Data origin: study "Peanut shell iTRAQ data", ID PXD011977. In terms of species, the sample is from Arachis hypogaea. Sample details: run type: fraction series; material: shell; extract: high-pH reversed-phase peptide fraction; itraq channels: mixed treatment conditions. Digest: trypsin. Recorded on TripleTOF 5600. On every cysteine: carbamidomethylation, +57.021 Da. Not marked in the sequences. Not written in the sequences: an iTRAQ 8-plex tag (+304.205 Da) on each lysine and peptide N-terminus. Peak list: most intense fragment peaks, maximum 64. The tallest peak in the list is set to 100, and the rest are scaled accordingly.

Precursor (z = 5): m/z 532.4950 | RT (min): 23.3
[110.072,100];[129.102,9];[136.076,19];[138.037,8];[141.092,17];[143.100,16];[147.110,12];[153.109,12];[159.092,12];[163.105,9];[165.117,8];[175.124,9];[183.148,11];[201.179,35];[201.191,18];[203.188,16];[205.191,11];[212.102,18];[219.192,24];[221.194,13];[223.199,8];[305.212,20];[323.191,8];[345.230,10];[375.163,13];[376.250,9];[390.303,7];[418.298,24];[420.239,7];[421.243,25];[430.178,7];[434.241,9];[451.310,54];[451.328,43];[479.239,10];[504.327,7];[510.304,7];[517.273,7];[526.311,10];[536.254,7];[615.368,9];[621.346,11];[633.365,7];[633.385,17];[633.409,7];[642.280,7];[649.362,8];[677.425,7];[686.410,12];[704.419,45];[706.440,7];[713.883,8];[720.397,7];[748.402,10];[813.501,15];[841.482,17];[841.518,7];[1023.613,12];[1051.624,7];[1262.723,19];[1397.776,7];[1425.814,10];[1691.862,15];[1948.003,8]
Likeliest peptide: INTAHPIPNYHEAANFLK 99%
Modified residues: only the fixed ones
Formula: C108[13C]14H188N32[15N]2O32
Theoretical neutral mass: 2657.4539 Da
Backbone bonds with an ion: 9 of 17
Observed mass: 2657.439 Da
Annotated peaks: immonium H = 110.072, immonium Y = 136.076, internal PN = 212.102, cleaved tag = 305.212, internal PNY = 375.163, a1 = 390.303, b1 = 418.298, b5++ = 421.243, y1 = 451.310, b7++ = 526.311, b3-H2O = 615.368, b3 = 633.385, b4-H2O = 686.410, b4 = 704.419, b5 = 841.482, b7 = 1051.624, b9 = 1262.723, b12 = 1691.862, b15 = 1948.003